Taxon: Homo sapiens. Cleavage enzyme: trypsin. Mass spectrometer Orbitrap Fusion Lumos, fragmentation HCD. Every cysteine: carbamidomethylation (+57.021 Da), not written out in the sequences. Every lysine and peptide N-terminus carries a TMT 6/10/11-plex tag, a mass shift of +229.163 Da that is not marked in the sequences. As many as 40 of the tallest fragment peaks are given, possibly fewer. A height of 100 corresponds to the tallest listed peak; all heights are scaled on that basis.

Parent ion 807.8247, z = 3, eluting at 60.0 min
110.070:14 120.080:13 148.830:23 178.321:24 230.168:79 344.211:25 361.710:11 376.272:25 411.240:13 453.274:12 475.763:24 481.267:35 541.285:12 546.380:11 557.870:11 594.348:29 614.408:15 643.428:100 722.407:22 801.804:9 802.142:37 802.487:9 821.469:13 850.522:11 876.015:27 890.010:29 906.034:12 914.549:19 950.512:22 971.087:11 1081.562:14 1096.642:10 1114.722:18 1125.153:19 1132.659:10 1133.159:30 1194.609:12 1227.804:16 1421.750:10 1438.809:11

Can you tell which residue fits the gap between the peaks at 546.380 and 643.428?
Observed 97.048, residue mass 97.053, matched to proline (P).

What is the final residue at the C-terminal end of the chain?
K = lysine.

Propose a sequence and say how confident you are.
NHLQVEMILNKPGLK
Confidence in the match: near certain, 99%

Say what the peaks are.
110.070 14 immonium H
120.080 13 unassigned
148.830 23 unassigned
178.321 24 unassigned
230.168 79 whole tag
344.211 25 b1
361.710 11 b4 2+
376.272 25 y1
411.240 13 b5 2+
453.274 12 a2
475.763 24 b6 2+
481.267 35 b2
541.285 12 b7 2+
546.380 11 y3
557.870 11 y6 2+
594.348 29 b3
614.408 15 y7 2+
643.428 100 y4
722.407 22 b4
801.804 9 precursor-H2O 3+
802.142 37 precursor-NH3 3+
802.487 9 unassigned
821.469 13 b5
850.522 11 y11 2+
876.015 27 unassigned
890.010 29 b11 2+
906.034 12 y12-NH3 2+
914.549 19 y12 2+
950.512 22 b6
971.087 11 y13 2+
1081.562 14 b7
1096.642 10 unassigned
1114.722 18 y6
1125.153 19 unassigned
1132.659 10 unassigned
1133.159 30 unassigned
1194.609 12 unassigned
1227.804 16 y7
1421.750 10 b10
1438.809 11 unassigned